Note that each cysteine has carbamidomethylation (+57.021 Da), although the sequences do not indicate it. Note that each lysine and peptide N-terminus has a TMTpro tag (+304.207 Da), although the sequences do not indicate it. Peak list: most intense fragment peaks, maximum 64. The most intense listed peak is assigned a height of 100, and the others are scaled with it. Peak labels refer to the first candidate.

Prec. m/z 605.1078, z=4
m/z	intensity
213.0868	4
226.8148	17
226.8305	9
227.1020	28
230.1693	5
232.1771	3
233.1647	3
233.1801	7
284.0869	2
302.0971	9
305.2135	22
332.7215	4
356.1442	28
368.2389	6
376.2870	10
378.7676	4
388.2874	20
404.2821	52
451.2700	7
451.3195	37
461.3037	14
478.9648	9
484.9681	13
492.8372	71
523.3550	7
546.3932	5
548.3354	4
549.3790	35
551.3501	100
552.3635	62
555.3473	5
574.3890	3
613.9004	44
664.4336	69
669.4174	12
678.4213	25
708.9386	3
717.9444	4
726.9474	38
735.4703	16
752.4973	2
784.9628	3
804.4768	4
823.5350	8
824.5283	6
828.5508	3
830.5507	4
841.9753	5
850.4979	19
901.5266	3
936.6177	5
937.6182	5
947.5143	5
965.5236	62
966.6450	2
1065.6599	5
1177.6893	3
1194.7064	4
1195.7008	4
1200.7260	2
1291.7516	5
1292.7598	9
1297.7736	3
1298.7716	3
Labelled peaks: y1 +K at 451.3195; y2 +T at 552.3635; y3++ +K at 492.8372; y4++ +I at 549.3790; y5++ +E at 613.9004; y6++ +E at 678.4213; y7++ +P at 726.9474; y7+++ at 484.9681; y9++ +DD at 841.9753; b1 +V at 404.2821; b2 +F at 551.3501; b3 +L at 664.4336; b4 +A at 735.4703; b5 +D at 850.4979; b6 +D at 965.5236; y6-H2O++ at 669.4174; y7-H2O++ at 717.9444; b6-H2O at 947.5143; a1 at 376.2870; a2 at 523.3550; DP internal at 213.0868; PE internal at 227.1020; ADD internal at 302.0971; PEE internal at 356.1442; IK internal at 546.3932; EEIK internal at 804.4768; PEEIK internal at 901.5266; intact tag at 305.2135
Suggested sequence: VFLADDPEEIKTK
Confidence: 99%
Formula: C92[13C]21H184N18[15N]6O32 | Monoisotopic mass: 2416.4035 Da | Precursor mass error: -0.6 ppm | Intensity explained: 80% | Cleavages seen: 12 of 12 | Neutral mass: 2416.402 Da | Order not shown by the fragments: none

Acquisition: The analysed material came from Bdellovibrio bacteriovorus HD100. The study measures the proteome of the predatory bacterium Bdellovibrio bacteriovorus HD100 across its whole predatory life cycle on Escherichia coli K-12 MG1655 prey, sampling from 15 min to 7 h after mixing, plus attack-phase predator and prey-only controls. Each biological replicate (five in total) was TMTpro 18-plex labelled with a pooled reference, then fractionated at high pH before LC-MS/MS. Sample details: strain: HD100 and K-12 MG1655; material: cell pellet; genotype: wild type; medium: Ca/HEPES buffer. Protease for the digest: trypsin. The peptides were measured on Orbitrap Fusion Lumos.